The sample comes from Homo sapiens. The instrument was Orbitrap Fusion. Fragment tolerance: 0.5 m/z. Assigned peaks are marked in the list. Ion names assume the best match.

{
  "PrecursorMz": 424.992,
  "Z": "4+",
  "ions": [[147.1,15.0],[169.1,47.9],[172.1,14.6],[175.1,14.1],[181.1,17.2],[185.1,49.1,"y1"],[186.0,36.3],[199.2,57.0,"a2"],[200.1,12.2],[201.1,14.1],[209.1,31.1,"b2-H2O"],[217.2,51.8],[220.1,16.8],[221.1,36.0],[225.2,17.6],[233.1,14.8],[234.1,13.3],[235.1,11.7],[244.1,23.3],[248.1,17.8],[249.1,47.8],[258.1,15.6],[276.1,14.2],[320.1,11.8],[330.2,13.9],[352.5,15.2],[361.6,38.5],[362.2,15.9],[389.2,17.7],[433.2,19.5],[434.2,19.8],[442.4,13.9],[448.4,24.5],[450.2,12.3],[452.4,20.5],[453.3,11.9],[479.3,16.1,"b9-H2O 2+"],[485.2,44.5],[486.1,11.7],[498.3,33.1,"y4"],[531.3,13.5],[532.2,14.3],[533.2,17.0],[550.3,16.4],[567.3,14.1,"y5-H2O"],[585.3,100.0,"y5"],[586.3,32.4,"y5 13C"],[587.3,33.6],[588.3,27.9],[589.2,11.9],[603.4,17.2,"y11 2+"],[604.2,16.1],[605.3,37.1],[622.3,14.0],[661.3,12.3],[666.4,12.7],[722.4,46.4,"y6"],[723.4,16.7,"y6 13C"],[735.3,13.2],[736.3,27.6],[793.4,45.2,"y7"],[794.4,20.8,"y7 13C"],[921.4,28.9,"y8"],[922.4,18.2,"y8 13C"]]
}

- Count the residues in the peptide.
  A total of 15 residues.

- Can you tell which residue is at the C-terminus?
  R (arginine).

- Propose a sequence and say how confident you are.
  LIQHANVQAHSSLIR(+10)
Confidence in the match: 99%
Also possible: nothing close

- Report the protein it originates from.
  Syntaxin-binding protein 2 (STXBP2, Q15833), residues 425 to 439.